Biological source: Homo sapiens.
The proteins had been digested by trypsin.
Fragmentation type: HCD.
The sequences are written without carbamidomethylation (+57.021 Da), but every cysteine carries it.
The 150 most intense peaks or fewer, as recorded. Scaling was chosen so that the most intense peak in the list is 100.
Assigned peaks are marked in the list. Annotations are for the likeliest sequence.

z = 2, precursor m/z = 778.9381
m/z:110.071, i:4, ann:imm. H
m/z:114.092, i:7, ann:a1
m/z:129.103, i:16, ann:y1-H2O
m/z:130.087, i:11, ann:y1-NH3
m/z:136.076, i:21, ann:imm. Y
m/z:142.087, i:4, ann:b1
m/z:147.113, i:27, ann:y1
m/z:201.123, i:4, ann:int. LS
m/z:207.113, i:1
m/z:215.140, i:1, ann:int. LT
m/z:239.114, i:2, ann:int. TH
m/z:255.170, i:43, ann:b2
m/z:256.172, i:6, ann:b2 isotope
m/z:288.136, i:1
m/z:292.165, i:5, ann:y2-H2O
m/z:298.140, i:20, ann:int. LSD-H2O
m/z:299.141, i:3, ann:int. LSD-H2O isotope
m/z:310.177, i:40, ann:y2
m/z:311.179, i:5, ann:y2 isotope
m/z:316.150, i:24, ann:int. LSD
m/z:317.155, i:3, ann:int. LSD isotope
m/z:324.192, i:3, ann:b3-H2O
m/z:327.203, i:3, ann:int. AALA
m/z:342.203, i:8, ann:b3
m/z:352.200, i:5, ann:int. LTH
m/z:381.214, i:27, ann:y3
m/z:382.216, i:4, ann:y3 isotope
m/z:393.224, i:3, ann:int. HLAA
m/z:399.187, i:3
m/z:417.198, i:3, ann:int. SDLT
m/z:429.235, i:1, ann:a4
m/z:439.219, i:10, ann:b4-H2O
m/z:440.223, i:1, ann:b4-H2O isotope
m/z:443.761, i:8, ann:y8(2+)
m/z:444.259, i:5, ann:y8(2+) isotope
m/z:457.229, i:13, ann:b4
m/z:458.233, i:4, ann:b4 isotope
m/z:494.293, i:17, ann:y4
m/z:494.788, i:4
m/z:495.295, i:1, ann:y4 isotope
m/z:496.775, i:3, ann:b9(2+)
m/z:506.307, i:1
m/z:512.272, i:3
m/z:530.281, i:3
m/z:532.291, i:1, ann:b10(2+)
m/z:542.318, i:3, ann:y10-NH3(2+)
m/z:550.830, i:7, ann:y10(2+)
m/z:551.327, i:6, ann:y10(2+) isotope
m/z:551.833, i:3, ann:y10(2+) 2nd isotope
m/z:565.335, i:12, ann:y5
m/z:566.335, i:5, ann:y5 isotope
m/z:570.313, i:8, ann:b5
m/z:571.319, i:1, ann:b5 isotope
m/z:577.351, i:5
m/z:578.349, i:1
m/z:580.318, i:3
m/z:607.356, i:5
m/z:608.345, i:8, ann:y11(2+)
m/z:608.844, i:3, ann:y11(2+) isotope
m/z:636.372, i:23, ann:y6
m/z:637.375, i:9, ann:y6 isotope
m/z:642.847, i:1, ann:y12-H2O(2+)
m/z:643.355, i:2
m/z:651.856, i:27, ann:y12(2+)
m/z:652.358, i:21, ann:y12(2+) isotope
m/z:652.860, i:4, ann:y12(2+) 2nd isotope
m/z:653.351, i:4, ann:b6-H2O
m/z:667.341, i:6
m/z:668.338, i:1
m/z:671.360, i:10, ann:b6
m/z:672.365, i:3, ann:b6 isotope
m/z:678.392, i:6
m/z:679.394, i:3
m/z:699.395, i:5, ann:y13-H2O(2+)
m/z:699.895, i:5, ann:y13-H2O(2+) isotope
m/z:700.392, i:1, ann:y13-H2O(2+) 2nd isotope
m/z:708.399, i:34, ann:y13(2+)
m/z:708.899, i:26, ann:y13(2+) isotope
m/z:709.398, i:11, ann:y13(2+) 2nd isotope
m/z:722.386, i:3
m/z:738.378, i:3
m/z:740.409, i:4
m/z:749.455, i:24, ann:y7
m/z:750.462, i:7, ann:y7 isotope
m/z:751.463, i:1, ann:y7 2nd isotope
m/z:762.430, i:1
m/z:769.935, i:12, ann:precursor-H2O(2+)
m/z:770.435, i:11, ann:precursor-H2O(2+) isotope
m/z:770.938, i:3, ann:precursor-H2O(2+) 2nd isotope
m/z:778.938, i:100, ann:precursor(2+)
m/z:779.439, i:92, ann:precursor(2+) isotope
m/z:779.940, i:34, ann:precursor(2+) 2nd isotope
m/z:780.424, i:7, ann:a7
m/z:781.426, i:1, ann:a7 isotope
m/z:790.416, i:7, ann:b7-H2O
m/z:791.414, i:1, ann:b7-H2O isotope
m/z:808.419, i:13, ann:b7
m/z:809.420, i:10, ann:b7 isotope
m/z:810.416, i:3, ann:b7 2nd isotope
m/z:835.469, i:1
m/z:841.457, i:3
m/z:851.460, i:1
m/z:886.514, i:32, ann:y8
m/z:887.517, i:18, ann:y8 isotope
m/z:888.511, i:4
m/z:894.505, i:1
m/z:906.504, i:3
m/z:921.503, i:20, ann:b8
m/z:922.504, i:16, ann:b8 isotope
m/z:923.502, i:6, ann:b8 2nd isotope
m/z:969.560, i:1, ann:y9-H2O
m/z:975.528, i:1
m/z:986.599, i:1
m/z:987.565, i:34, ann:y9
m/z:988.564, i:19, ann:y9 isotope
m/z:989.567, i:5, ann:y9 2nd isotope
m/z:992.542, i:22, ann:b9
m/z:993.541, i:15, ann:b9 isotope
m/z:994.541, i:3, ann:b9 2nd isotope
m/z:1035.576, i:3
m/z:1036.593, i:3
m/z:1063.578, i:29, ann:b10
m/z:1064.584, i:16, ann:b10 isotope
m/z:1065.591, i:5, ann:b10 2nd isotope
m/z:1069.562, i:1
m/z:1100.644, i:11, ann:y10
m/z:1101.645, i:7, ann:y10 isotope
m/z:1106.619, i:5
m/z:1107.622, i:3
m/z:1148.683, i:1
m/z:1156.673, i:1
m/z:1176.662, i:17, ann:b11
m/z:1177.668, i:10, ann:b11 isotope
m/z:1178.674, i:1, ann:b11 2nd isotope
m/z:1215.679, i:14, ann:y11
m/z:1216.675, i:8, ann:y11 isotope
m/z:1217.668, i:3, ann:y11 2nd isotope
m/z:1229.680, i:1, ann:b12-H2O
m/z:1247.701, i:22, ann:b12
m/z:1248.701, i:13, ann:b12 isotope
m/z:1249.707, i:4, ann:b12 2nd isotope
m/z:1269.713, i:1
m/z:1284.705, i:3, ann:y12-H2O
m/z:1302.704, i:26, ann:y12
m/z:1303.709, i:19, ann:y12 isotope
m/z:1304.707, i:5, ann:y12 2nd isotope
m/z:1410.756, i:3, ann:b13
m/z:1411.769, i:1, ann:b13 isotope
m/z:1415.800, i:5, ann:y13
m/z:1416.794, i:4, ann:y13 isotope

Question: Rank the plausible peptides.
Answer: (+42.01)-VLSDLTHLAALAYK
Match confidence: 99%

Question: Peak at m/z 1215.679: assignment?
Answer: m/z 1215.679 = y11; the last 11 residues (DLTHLAALAYK), charge 1+.

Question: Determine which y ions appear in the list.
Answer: y1, y2, y3, y4, y5, y6, y7, y8, y9, y10, y11, y12 and y13.

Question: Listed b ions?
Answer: b1, b2, b3, b4, b5, b6, b7, b8, b9, b10, b11, b12 and b13.